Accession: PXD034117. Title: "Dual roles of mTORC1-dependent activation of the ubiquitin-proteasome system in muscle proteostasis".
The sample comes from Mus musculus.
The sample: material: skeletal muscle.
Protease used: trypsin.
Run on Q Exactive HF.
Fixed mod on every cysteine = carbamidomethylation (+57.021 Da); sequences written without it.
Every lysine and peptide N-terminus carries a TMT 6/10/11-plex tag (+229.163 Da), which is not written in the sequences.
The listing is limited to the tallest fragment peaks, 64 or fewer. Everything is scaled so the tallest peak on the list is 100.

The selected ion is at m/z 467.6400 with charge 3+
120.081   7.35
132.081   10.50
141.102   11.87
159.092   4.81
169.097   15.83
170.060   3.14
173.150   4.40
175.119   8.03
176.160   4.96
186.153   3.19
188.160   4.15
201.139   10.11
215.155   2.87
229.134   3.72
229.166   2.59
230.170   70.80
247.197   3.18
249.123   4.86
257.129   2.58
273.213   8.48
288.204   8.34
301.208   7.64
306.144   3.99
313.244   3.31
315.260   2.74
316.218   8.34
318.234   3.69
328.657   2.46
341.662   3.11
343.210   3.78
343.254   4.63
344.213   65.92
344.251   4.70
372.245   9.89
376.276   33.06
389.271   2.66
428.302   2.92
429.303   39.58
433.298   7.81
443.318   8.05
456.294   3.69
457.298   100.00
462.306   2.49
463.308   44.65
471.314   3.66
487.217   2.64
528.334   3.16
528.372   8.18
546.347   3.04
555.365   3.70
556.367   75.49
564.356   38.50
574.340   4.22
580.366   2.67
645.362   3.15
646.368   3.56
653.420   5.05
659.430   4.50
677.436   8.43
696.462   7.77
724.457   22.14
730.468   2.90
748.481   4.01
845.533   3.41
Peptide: NIVPALTSK - 0.90
Modified residues: only the fixed ones | Precursor mass error: +12.6 ppm | Matched intensity: 74% | Bond coverage: 8 of 8 | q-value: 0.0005 | Source protein: ATP-dependent (S)-NAD(P)H-hydrate dehydratase (Naxd, Q9CZ42) | Residues: 55-63 | Taxon: Mus musculus | Observed mass: 1399.898 Da | Residues whose order the peaks leave open: none
Annotation:
141.102,internal-PA-CO
169.097,internal-PA
230.170,tag ion
316.218,a1
344.213,b1
376.276,y1
429.303,a2
457.298,b2
463.308,y2
528.372,a3
546.347,y3-H2O
556.367,b3
564.356,y3
653.420,b4
659.430,y4-H2O
677.436,y4
696.462,a5
724.457,b5
730.468,y5-H2O
748.481,y5
845.533,y6